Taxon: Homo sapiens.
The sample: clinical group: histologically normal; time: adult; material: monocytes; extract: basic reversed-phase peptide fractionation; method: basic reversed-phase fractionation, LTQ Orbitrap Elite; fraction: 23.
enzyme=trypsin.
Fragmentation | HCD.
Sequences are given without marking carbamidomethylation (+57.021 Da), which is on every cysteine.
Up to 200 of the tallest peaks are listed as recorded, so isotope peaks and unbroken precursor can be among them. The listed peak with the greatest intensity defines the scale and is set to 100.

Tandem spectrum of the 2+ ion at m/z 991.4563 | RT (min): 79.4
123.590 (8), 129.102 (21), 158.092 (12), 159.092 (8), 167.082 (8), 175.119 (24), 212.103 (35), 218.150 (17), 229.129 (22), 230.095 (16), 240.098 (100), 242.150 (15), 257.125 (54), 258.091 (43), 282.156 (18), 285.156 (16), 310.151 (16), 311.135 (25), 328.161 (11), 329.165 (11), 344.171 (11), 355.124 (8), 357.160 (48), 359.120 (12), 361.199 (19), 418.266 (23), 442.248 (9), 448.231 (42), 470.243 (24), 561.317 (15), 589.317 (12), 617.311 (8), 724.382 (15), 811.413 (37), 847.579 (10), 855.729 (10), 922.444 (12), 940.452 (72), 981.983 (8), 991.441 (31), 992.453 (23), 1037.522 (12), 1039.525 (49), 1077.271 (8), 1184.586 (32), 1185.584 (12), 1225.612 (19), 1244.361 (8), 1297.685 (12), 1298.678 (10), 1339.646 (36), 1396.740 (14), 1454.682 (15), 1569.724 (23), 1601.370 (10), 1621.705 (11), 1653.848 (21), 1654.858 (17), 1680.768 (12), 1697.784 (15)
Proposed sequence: [Carbamyl]-LQQDDNWVESYLSWR - confident
Modifications: carbamylation on the N-terminus
Formula: C88H124N24O29
Theoretical neutral mass: 1980.8966 Da
Neutral mass: 1980.898 Da
Peaks accounted for:
ion	m/z
y7	940.452
internal QQ	257.125
y8	1039.525
y3	448.231
y6	811.413
y10	1339.646
y1	175.119
y12	1569.724
internal QQ-CO	229.129
a1	129.102
y9	1225.612
y2	361.199
b2	285.156
y5	724.382
y11	1454.682
y4	561.317
y13	1697.784
y7-H2O	922.444
y1-NH3	158.092
y13-NH3	1680.768
internal QDD	359.120
y2-NH3	344.171
b13	1621.705
immonium W	159.092